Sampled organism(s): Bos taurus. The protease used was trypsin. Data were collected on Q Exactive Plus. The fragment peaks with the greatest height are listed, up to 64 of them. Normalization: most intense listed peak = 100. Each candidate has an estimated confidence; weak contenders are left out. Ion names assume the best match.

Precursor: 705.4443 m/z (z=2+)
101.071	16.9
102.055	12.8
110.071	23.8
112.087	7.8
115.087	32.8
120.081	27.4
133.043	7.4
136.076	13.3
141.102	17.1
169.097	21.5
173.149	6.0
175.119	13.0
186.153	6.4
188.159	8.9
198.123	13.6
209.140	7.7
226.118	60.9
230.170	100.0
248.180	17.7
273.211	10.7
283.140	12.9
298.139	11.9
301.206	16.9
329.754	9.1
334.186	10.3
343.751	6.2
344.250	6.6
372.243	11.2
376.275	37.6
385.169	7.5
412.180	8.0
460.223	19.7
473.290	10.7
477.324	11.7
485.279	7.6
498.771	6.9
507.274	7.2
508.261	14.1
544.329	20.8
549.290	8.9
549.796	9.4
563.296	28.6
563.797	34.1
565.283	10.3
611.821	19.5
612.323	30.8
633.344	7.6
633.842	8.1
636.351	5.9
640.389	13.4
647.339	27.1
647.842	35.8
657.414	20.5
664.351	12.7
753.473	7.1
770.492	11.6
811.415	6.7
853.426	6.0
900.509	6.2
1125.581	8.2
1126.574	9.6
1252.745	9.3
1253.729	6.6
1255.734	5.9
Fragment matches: 376.275 is y1 +K(tmt), 477.324 is y2 +T, 640.389 is y3 +Y, 753.473 is y4 +I, 301.206 is b1 +(tmt)-A, 372.243 is b2 +A, 473.290 is b3 +T, 544.329 is b4 +A, 657.414 is b5 +L, 770.492 is b6 +I, 273.211 is a1, 344.250 is a2, 136.076 is Y immonium, 230.170 is whole tag
Interpretation: (tmt)-AATALIYTK(tmt)
Probability: 0.99
PTMs: a TMT 6/10/11-plex tag on the N-terminus and a TMT 6/10/11-plex tag on K9
Calculated monoisotopic mass: 1408.8695 Da
Error: +3.2 ppm
Explained intensity: 29%
Backbone bonds with an ion: 8 of 8
From protein: Apolipoprotein B (APOB, E1BNR0)
Taxon: Bos taurus
Order not shown by the fragments: none